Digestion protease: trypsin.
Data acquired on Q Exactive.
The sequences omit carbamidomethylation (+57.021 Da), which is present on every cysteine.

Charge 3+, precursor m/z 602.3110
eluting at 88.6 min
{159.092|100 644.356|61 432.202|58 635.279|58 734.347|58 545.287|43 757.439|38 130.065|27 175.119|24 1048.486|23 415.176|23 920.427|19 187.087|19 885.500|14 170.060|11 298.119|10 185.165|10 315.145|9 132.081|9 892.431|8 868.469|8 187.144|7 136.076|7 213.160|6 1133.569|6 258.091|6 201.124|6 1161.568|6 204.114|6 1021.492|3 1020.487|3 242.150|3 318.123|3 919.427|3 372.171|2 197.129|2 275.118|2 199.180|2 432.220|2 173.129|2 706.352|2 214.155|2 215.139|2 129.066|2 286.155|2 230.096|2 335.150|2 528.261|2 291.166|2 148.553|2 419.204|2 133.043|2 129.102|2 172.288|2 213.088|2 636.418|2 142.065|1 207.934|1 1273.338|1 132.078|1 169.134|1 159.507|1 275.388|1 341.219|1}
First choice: FRDTDVWQLVLPCR (prob. 99%)
Mods: only the fixed ones
Molecular formula: C81H125N23O22S
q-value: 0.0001
Observed mass: 1803.911 Da
Order not shown by the fragments: F1-D3, T4-D5
What each peak is: imm C(cam) (133.043), imm W (159.092), y(1) (175.119), internal-LV-CO (185.165), internal-LV (213.160), internal-QL-CO (214.155), internal-PC-CO (230.096), internal-QL (242.150), internal-PC (258.091), internal-VW (286.155), internal-WQ (315.145), y(2)-NH3 (318.123), y(2) (335.150), internal-QLV (341.219), y(3)-NH3 (415.176), b(3) (419.204), y(3) (432.202), y(4)-NH3 (528.261), y(4) (545.287), b(5) (635.279), y(5) (644.356), a(6) (706.352), b(6) (734.347), y(6) (757.439), y(7)-NH3 (868.469), y(7) (885.500), a(7) (892.431), b(7) (920.427), a(8) (1020.487), a(8) iso1 (1021.492), b(8) (1048.486), a(9) (1133.569), b(9) (1161.568)